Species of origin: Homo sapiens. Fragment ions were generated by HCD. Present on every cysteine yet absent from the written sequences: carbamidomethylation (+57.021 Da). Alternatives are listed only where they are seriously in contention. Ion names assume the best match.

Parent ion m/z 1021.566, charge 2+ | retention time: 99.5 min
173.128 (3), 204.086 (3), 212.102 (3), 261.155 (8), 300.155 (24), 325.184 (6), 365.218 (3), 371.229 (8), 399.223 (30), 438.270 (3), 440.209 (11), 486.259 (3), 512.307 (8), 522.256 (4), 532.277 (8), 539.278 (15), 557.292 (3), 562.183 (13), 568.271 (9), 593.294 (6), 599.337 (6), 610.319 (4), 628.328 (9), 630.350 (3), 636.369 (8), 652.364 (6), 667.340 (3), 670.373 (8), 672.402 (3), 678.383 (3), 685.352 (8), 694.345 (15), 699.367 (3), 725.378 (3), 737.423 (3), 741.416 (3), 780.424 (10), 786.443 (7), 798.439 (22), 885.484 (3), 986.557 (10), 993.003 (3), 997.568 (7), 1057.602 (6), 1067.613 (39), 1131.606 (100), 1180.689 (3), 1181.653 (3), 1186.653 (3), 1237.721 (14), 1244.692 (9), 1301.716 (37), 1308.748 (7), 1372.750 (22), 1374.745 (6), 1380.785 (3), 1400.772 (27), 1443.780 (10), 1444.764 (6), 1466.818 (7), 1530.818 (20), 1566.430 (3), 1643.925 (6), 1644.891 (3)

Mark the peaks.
[(212.102, "int PN"), (300.155, "b3"), (325.184, "int IPN"), (371.229, "a4"), (399.223, "b4"), (438.270, "int IPNL"), (512.307, "b5"), (522.256, "y4"), (557.292, "y10-H2O++"), (593.294, "y5"), (599.337, "b6"), (630.350, "y6-CH4SO"), (652.364, "b7-H2O"), (670.373, "b7"), (694.345, "y6"), (741.416, "b8"), (780.424, "b9-H2O"), (798.439, "b9"), (1067.613, "y10-CH4SO"), (1131.606, "y10"), (1180.689, "y11-CH4SO"), (1237.721, "y12-CH4SO"), (1244.692, "y11"), (1301.716, "y12"), (1308.748, "y13-CH4SO"), (1372.750, "y13"), (1443.780, "y14"), (1466.818, "y15-CH4SO"), (1530.818, "y15"), (1643.925, "y16")]

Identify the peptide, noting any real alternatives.
ADIVISAAGIPNLITADM[Oxidation]IK
Conf.: 0.99